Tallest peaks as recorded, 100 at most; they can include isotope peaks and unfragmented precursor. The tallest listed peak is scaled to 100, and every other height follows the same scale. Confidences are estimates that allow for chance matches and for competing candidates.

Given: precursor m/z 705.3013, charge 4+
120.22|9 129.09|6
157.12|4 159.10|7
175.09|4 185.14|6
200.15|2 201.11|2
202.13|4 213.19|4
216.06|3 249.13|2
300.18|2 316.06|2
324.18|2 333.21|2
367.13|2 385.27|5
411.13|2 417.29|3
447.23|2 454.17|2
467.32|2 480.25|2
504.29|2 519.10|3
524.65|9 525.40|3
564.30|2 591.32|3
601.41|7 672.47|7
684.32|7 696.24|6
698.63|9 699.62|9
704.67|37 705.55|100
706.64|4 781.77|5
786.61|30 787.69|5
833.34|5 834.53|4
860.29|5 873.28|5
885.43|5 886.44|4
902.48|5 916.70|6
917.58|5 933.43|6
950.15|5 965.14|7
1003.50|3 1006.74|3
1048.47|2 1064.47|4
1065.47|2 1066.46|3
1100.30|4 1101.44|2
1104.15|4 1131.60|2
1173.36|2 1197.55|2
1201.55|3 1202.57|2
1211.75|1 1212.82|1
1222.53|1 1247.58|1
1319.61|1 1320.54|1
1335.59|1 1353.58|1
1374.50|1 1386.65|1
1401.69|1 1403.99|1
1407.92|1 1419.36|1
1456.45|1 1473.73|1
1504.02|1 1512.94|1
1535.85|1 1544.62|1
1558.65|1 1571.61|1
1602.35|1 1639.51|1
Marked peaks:
y2 +WK 333.21
y4 +GN 504.29
y8 933.43
y8^2 467.32
y9 +M 1064.47
y10 +H 1201.55
y13^2 +PSW 786.61
y14^2 +F 860.29
y20^2 1104.15
y23^3 +SWH 873.28
y24^3 +S 902.48
b2 +NS 202.13
b8 885.43
b12 1247.58
b2-17 185.14
b19-18^2 1048.47
b6 or b19-18^3 699.62
F immonium 120.22
W immonium 159.10
y9 iso1 1065.47
y10 iso1 1202.57
Candidates:
1. NSSWHSEGTGGFPSWHMNNSNGNWK - 0.99
Mods: none | Calculated mass: 2817.1739 Da | Precursor mass error: +0.8 ppm | Backbone bonds with an ion: 11 of 24 | Neutral mass: 2817.176 Da | Order not shown by the fragments: S3-H5, S6-G8, T9-G11, P13-W15, N18-N21, G22-N23, W24-K25

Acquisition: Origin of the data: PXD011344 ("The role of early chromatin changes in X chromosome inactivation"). organism=Mus musculus. Experimental condition: strain: TX1072 female embryonic stem cell line or derived clone; material: embryonic stem cell nuclear extract; extract: anti-FLAG immunoprecipitation, on-bead digest. For digestion, trypsin was used. Measured on Orbitrap Fusion (HCD). Fragments were measured at unit resolution, so match them within 0.5 m/z.